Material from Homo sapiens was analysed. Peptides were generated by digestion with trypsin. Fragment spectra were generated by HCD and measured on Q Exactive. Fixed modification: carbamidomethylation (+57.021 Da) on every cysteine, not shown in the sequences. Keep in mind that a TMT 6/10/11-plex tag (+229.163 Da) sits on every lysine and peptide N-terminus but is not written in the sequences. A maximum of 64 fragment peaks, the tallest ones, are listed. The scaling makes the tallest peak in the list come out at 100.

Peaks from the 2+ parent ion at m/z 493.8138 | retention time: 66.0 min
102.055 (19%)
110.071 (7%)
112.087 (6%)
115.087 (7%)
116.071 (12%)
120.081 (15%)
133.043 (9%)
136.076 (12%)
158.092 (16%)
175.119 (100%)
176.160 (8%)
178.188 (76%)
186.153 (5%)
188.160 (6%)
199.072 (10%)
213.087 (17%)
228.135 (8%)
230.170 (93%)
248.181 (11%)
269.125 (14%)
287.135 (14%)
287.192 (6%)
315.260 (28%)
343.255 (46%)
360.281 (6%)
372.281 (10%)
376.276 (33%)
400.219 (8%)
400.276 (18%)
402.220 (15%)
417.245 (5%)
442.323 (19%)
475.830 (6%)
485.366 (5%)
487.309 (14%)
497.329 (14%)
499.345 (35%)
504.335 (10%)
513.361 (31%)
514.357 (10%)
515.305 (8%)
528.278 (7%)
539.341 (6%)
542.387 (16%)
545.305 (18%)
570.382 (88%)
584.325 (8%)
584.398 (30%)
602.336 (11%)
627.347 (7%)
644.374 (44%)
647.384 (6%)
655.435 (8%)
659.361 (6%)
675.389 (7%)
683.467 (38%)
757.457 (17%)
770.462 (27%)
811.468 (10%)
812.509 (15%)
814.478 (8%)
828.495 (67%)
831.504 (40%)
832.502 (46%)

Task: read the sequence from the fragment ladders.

Given a precursor m/z of 493.8138 and a charge of 2+, the neutral mass equals 985.613 Da.

Stepping through the y ions from the C-terminus, beginning from water plus a proton (19.018):
y1 175.119: +156.101 = R
y3 417.245: +242.126 = possibly E + L/I
y? 545.305: +128.060 = possibly Q, or A + G
y? 644.374: +99.069 = V
Difference between MH+ and the last y ion: 342.25 = L/I with the terminal +229.16

In the b series, reading runs from the N-terminus and begins at a proton (1.007):
b1 343.255: +342.248 = L/I with the terminal +229.16
b2 442.323: +99.068 = V
b3 499.345: +57.022 = G
b4 570.382: +71.037 = A
b5 683.467: +113.085 = L/I
b6 812.509: +129.042 = E
MH+ less water exceeds the last b ion by 156.10, corresponding to R

Match: IVGALER, calculated mass 985.612 Da. Note that the steps do not separate L from I.

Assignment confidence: good
Labelled peaks: {"102.055": "imm E", "112.087": "imm R-NH3", "158.092": "y1-NH3", "175.119": "y1", "228.135": "int. VGA", "230.170": "tag ion", "287.135": "y2-NH3", "315.260": "a1", "343.255": "b1", "400.219": "y3-NH3", "417.245": "y3", "442.323": "b2", "499.345": "b3", "528.278": "y5-NH3", "542.387": "a4", "545.305": "y5", "570.382": "b4", "627.347": "y6-NH3", "644.374": "y6", "683.467": "b5", "812.509": "b6"}